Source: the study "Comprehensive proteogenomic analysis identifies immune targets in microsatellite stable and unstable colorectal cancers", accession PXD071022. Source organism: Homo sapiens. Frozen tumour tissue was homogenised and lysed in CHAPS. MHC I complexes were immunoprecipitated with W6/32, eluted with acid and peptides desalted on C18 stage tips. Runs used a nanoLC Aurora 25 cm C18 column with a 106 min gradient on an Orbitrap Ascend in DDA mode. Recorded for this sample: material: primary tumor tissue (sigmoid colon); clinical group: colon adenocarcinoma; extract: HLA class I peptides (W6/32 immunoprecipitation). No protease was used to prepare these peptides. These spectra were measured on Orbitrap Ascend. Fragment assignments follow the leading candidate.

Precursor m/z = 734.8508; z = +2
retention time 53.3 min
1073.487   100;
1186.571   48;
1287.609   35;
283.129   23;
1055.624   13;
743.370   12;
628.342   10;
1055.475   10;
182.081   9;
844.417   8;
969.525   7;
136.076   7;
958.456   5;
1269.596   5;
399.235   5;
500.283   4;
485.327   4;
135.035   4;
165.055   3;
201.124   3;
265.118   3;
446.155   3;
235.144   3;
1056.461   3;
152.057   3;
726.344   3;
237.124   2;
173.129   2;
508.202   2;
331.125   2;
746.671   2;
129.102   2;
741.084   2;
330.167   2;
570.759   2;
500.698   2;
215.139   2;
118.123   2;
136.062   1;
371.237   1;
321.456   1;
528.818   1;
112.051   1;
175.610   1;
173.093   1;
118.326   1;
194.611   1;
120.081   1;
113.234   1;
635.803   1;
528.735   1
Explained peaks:
- 182.081: y(1)
- 283.129: y(2)
- 399.235: b(3)
- 500.283: b(4)
- 628.342: b(5)
- 743.370: b(6)
- 844.417: b(7)
- 958.456: b(8)
- 1073.487: b(9)
- 1186.571: b(10)
- 1287.609: b(11)
- 265.118: y(2)-18
- 1055.475: b(9)-18
- 1056.461: b(9)-17
- 528.735: b(9)-17^2
- 635.803: b(11)-17^2
- 371.237: a(3)
- 215.139: internal IT
- 330.167: internal DIT
- 331.125: internal DTN
- 446.155: internal DTND
- 136.076: imm(Y)
Candidates:
1) REITQDTNDITY (confidence 99%)
PTMs: none; Elemental formula: C61H97N17O25; Monoisotopic mass: 1467.6842 Da; Share of listed intensity explained: 79%; Bond coverage: 9 of 11; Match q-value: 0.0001; Taxon: Homo sapiens; Order not fixed by the main ion series: R1-I3